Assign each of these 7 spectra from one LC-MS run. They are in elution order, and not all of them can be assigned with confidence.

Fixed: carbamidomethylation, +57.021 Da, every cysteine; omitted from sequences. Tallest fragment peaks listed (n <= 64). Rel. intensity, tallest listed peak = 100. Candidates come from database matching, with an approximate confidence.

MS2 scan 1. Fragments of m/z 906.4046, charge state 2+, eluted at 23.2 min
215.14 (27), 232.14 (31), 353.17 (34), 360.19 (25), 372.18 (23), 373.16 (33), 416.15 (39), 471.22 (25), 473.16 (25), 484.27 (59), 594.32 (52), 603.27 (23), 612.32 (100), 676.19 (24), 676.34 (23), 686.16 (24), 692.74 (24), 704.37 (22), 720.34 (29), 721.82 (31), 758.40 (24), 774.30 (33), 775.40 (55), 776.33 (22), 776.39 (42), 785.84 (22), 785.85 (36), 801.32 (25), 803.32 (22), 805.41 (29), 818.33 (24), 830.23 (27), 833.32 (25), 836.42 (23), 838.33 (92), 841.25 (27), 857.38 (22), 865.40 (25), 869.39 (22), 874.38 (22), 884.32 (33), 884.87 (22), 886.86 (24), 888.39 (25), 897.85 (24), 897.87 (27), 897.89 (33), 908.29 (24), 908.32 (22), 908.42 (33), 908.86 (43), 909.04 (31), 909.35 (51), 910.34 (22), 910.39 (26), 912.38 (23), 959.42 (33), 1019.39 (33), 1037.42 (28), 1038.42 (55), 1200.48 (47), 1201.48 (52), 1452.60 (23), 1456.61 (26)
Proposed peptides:
1. ELQLQYQASM(+15.99)DEQGR, 0.90
PTMs: oxidation on M10
Peaks accounted for:
m/z 612.32: b(5)
m/z 838.33: y(7)
m/z 484.27: b(4)
m/z 1201.48: y(10) M+1
m/z 594.32: b(5)-H2O
m/z 1200.48: y(10)
m/z 353.17: b(3)-H2O
m/z 897.89: p-NH3^2+
m/z 232.14: y(2)
m/z 1037.42: y(9)
m/z 471.22: y(4)-H2O
m/z 360.19: y(3)
m/z 1452.60: b(12)
m/z 776.33: y(13)-H2O^2+

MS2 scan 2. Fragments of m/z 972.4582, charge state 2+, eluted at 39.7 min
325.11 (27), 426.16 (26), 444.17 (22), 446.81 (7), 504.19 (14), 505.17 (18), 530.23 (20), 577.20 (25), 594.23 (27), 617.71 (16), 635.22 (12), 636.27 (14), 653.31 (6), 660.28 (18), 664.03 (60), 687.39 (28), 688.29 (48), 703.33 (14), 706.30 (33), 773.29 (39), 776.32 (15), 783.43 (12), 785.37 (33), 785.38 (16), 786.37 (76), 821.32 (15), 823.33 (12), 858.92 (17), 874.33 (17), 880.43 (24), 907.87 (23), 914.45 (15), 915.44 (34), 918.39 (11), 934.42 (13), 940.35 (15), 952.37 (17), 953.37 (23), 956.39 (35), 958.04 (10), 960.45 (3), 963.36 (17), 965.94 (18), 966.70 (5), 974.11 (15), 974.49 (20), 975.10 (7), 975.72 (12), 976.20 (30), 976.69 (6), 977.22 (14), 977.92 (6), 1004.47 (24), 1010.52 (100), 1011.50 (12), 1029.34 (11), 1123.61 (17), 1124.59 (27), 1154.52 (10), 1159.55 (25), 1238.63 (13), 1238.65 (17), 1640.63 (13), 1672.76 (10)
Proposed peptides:
1. DASSTMLDLPKPPAEDTR, 0.60
Peaks accounted for:
m/z 1010.52: y(9)
m/z 688.29: b(7)-H2O
m/z 706.30: b(7)
m/z 1159.55: b(11)
m/z 444.17: b(5)-H2O
m/z 1123.61: y(10)
m/z 785.38: y(7)
m/z 821.32: b(8)
m/z 934.42: b(9)
m/z 1238.63: y(11)

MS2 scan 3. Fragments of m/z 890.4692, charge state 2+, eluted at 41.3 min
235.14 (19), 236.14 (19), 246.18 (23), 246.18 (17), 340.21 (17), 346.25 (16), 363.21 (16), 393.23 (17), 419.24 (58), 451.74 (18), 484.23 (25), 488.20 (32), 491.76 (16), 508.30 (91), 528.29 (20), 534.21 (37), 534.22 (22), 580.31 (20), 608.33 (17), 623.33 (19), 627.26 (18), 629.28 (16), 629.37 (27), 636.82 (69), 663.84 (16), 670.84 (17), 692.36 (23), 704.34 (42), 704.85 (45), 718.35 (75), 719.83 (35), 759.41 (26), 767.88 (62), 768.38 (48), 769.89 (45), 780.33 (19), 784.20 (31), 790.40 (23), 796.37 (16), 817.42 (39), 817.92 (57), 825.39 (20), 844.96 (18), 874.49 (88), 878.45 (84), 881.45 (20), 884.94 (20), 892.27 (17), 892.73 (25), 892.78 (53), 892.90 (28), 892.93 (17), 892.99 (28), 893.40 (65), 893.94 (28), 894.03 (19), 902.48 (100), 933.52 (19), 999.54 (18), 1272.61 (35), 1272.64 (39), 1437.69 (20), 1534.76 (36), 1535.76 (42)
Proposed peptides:
1. YVRPICLPGTDYVVK, 0.99
PTMs: only the fixed ones
Peaks accounted for:
m/z 902.48: b(7)
m/z 508.30: y(4)
m/z 874.49: a(7)
m/z 878.45: y(8)
m/z 718.35: b(12)^2+
m/z 636.82: b(11)^2+
m/z 767.88: b(13)^2+
m/z 419.24: b(3)
m/z 817.92: b(14)^2+ M+1
m/z 1535.76: b(13) M+1
m/z 817.42: b(14)^2+
m/z 1272.64: b(11)
m/z 1534.76: b(13)
m/z 629.37: b(5)
m/z 759.41: y(13)^2+
m/z 534.22: internal PGTDY
m/z 881.45: p-H2O^2+
m/z 623.33: y(5)
m/z 451.74: b(7)^2+
m/z 999.54: b(8)
m/z 246.18: y(2)
m/z 491.76: b(8)-NH3^2+

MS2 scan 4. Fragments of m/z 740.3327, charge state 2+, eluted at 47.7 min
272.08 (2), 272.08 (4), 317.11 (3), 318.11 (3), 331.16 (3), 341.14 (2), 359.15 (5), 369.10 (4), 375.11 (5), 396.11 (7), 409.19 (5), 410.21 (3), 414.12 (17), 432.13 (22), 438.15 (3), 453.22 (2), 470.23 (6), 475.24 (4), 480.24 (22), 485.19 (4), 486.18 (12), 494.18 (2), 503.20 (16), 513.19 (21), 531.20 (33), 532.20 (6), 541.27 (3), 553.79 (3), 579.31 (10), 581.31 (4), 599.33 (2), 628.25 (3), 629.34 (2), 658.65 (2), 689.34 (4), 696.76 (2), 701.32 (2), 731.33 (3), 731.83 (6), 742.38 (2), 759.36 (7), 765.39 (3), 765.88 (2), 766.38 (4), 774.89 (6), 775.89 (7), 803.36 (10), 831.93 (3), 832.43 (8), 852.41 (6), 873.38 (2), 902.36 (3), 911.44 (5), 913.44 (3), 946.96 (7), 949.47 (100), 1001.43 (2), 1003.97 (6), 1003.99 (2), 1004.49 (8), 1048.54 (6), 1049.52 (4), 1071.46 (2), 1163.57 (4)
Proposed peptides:
1. GDGSDVPSWVAFDK, 0.99
PTMs: none
Peaks accounted for:
m/z 949.47: y(8)
m/z 531.20: b(6)
m/z 432.13: b(5)
m/z 480.24: y(4)
m/z 513.19: b(6)-H2O
m/z 414.12: b(5)-H2O
m/z 503.20: a(6)
m/z 579.31: y(5)
m/z 731.83: p-NH3^2+
m/z 470.23: internal VPSW
m/z 852.41: y(7)
m/z 1048.54: y(9)
m/z 359.15: internal GSDV
m/z 375.11: internal DGSD
m/z 475.24: y(8)^2+
m/z 1163.57: y(10)
m/z 731.33: p-H2O^2+
m/z 317.11: b(4)
m/z 628.25: b(7)
m/z 765.39: y(6)
m/z 1071.46: b(11)

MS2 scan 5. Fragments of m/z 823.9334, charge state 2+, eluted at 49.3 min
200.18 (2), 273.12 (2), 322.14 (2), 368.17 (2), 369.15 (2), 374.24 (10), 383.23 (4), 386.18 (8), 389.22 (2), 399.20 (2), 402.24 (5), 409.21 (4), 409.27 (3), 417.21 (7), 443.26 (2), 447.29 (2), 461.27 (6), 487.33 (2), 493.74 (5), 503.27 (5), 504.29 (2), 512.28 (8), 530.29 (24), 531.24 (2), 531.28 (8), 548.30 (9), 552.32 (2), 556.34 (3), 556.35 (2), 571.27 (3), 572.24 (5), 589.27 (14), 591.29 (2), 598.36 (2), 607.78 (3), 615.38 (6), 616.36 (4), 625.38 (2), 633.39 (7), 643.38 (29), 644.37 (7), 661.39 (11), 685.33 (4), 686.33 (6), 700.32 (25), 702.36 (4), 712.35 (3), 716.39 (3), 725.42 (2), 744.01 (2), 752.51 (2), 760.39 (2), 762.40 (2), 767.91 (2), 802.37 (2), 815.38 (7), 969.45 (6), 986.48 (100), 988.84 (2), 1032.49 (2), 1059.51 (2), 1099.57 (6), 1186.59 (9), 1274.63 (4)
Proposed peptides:
1. LIFSSIPETQIQDR, 0.90
PTMs: none
Peaks accounted for:
m/z 986.48: y(8)
m/z 643.38: b(6)-H2O
m/z 530.29: b(5)-H2O
m/z 661.39: b(6)
m/z 374.24: b(3)
m/z 548.30: b(5)
m/z 1186.59: y(10)
m/z 531.28: y(4)
m/z 633.39: a(6)
m/z 461.27: b(4)
m/z 1099.57: y(9)
m/z 969.45: y(8)-NH3
m/z 493.74: y(8)^2+
m/z 760.39: y(6)
m/z 322.14: internal FSS
m/z 443.26: b(4)-H2O

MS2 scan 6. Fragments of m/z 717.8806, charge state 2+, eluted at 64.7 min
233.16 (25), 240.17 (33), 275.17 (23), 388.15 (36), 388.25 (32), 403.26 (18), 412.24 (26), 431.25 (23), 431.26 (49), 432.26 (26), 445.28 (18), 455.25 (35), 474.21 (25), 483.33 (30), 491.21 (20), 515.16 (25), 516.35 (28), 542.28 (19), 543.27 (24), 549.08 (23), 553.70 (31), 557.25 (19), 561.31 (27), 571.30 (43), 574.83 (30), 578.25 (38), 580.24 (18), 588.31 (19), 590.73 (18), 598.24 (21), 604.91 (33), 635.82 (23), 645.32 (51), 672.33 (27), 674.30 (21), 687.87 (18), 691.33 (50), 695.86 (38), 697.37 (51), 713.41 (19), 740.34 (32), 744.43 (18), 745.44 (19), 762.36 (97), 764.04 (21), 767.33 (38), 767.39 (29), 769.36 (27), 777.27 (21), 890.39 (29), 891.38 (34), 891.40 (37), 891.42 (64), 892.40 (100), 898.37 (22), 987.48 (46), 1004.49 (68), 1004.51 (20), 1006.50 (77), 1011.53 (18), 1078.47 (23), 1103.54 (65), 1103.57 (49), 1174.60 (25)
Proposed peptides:
1. FLAVLEALSDSNR, 0.99
PTMs: none
Peaks accounted for:
m/z 762.36: y(7)
m/z 891.42: y(8)
m/z 691.33: y(6)
m/z 431.26: b(4)
m/z 1103.57: y(10)
m/z 987.48: y(9)-NH3
m/z 578.25: y(5)
m/z 233.16: a(2)
m/z 1174.60: y(11)
m/z 635.82: y(12)-NH3^2+
m/z 674.30: y(6)-NH3
m/z 491.21: y(4)
m/z 1004.51: y(9)
m/z 744.43: b(7)

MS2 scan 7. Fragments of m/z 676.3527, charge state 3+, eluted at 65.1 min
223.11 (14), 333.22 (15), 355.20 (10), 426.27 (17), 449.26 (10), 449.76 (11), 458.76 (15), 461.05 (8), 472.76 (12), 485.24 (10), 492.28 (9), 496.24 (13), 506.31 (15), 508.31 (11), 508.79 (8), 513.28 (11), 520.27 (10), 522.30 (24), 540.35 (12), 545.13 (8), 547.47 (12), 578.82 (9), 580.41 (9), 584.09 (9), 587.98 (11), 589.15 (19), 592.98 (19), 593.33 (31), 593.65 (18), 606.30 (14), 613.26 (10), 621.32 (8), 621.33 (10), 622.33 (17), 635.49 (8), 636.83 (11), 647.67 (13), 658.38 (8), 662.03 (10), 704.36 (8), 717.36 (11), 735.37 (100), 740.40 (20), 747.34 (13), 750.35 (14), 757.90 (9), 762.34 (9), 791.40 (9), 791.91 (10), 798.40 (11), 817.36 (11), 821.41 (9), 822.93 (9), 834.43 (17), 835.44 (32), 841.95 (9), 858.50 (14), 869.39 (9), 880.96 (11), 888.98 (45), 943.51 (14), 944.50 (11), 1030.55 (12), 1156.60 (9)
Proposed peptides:
1. SYPSLKPLGSYVNDFLAR, 0.90
PTMs: none
Peaks accounted for:
m/z 735.37: y(6)
m/z 888.98: y(16)^2+
m/z 740.40: y(13)^2+
m/z 426.27: internal PSLK
m/z 834.43: y(7)
m/z 506.31: y(4)
m/z 223.11: a(2)
m/z 943.51: b(9)
m/z 1030.55: b(10)
m/z 717.36: y(6)-H2O
m/z 621.33: y(5)

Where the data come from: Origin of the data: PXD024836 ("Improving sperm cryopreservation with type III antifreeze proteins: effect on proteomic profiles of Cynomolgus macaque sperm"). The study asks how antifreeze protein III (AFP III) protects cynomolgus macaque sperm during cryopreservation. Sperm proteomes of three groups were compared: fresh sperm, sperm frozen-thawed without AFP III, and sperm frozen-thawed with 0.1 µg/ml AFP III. The peptides come from proteins digested with trypsin. Spectra from timsTOF Pro.